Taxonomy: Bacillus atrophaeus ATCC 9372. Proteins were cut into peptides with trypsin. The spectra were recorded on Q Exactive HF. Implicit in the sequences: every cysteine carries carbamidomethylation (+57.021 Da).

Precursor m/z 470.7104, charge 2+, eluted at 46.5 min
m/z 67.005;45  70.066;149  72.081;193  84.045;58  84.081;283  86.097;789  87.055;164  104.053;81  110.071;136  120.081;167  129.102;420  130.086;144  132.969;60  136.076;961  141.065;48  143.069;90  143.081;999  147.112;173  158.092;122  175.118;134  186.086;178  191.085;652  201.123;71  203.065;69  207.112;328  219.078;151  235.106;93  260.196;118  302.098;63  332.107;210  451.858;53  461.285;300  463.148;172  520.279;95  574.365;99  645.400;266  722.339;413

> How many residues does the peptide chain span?
8 residues long.

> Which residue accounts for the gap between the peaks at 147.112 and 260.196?
With a residue mass of 113.084, leucine or isoleucine (L/I) matches the gap of 113.084.

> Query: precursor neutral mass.
That works out to 939.406 Da: (m/z − 1.00728) × 2.

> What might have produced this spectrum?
{"SMSDEMIK": "99%"}

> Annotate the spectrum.
Imm-E-H2O (84.045), Imm-K-NH3 (84.081), Imm-L/I (86.097), Imm-M (104.053), y1-H2O (129.102), y1-NH3 (130.086), y1 (147.112), a2 (191.085), b2 (219.078), y2 (260.196), int(SDE) (332.107), int(MSDE) (463.148), y4 (520.279), y6 (722.339)